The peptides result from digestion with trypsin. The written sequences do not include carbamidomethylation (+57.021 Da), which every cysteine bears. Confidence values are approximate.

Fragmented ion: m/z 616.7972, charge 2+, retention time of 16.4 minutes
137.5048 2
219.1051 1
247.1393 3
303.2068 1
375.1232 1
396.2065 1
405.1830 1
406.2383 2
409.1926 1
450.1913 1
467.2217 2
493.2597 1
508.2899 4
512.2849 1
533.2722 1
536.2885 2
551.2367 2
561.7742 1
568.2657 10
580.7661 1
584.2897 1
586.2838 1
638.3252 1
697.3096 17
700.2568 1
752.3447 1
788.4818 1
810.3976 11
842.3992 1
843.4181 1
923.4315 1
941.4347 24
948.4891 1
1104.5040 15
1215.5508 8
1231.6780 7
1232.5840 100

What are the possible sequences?
KYMIETYER [99%]

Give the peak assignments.
y(3)+ 467.2217
y(4)+ 568.2657
y(5)+ 697.3096
y(6)+ 810.3976
y(7)+ 941.4347
y(8)+ 1104.5040
b(4)+ 536.2885
y(3)-NH3+ 450.1913
y(4)-NH3+ 551.2367
y(7)-H2O+ 923.4315
a(4)+ 508.2899
parent+ 1232.5840